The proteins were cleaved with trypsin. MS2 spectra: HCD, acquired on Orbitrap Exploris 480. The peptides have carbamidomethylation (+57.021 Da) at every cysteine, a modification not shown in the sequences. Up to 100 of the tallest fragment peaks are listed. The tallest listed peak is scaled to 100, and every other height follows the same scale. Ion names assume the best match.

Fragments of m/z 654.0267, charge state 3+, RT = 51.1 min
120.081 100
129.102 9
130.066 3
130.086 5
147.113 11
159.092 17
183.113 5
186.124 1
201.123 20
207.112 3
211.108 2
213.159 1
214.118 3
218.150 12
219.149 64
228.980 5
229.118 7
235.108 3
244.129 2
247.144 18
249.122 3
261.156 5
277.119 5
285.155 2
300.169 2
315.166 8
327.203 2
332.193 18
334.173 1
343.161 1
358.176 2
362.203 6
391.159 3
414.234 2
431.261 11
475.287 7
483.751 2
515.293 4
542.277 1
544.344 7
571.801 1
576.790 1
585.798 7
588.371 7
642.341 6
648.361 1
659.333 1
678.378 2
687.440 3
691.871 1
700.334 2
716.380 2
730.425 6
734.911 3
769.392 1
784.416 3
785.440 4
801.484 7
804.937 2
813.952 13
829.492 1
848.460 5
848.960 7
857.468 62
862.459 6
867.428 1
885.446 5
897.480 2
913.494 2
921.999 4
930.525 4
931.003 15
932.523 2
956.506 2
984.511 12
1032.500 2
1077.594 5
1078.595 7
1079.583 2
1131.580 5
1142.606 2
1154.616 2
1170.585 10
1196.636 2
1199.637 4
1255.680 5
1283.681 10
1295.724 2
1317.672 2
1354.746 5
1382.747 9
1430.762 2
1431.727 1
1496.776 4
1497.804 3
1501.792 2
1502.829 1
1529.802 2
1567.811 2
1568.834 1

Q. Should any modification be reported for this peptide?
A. No modifications to list.

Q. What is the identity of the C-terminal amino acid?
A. Lysine (K)

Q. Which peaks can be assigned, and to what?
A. y1 +K = 147.113, y2 +A = 218.150, y3 +N = 332.193, y4 +V = 431.261, y5 +L = 544.344, y6 +W = 730.425, y7 +V = 829.492, y11 = 1199.637, y12++ +R = 678.378, y13++ +I = 734.911, y14++ +T = 785.440, y15++ +G = 813.952, y16++ +S = 857.468, y17++ +F = 931.003, b2 +VF = 247.144, b3 +S = 334.173, b11 = 1131.580, b14 +VWL = 1529.802, y1-H2O = 129.102, y1-NH3 = 130.086, y2-NH3 = 201.123, y3-NH3 = 315.166, y4-NH3 = 414.234, y16-H2O++ = 848.460, y16-NH3++ = 848.960, y17-H2O++ = 921.999, a2 = 219.149, internal-VN-CO = 186.124, internal-FS-CO = 207.112, internal-EV-H2O = 211.108, internal-LV = 213.159, internal-VN = 214.118, internal-EV = 229.118, internal-FS = 235.108, internal-VNA = 285.155, internal-WL = 300.169, internal-LVN = 327.203, F immonium = 120.081, W immonium = 159.092

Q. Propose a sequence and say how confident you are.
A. VFSGTIRPGSEVWLVNAK (99%)

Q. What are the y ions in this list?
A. y1, y2, y3, y4, y5, y6, y7, y11, y12, y13, y14, y15, y16 and y17.

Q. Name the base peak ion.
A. m/z 120.081 represents F immonium, namely the immonium ion of phenylalanine.

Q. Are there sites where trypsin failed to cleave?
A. No missed cleavages.

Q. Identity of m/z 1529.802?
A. m/z: 1529.802 | Ion: b14 | Description: the first 14 residues (VFSGTIRPGSEVWL), charge 1+